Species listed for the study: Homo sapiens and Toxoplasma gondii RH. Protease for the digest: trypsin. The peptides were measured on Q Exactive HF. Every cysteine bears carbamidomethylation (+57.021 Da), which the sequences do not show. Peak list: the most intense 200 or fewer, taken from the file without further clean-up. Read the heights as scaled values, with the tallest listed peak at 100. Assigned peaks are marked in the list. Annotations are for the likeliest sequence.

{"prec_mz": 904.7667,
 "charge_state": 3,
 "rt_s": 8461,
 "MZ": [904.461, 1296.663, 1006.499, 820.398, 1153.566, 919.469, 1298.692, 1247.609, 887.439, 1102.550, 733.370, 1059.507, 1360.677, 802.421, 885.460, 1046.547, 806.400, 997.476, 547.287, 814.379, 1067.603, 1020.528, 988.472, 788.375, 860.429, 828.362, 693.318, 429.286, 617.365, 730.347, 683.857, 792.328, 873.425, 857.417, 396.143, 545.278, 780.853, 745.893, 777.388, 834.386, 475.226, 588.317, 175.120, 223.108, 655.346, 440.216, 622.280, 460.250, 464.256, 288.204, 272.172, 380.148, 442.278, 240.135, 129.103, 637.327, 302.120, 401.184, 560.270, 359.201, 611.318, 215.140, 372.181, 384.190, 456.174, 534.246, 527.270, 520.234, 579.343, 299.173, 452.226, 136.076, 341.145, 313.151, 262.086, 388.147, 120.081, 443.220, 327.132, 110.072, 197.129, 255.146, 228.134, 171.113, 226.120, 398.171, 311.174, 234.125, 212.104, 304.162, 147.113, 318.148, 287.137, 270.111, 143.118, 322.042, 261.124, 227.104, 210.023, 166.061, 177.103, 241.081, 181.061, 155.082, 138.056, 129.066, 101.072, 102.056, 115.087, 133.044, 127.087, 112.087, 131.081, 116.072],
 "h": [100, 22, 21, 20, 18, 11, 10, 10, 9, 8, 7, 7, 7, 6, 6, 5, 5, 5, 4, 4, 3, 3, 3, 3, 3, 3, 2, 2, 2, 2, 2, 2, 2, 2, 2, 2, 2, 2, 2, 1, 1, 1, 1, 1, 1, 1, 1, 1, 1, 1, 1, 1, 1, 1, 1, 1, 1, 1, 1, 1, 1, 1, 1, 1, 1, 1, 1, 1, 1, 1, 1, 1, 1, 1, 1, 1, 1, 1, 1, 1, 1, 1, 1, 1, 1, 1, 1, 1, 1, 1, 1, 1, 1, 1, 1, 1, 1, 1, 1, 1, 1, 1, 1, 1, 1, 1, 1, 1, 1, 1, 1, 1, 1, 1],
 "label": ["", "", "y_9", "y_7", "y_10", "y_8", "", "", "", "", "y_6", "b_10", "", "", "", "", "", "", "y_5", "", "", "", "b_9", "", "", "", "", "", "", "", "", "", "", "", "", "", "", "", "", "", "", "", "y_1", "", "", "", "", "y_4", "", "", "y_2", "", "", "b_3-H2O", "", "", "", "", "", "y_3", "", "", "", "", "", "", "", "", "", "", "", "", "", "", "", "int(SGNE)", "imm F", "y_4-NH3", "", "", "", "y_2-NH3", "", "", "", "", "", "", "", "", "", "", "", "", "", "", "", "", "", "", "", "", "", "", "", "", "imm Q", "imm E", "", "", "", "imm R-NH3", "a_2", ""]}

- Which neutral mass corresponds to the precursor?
  First m/z − 1.00728, then × 3: 2711.278 Da.

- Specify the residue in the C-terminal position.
  Arginine (R)

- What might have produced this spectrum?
  GTVTEDEKQALSGNEFSVSWSTSPR
Match confidence: 0.99
Alternative assignments: none found

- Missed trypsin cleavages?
  1 missed: after K8.

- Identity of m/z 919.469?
  The m/z 919.469 peak is y_8, meaning the last 8 residues (VSWSTSPR), charge 1+.

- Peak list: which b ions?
  b9 and b10.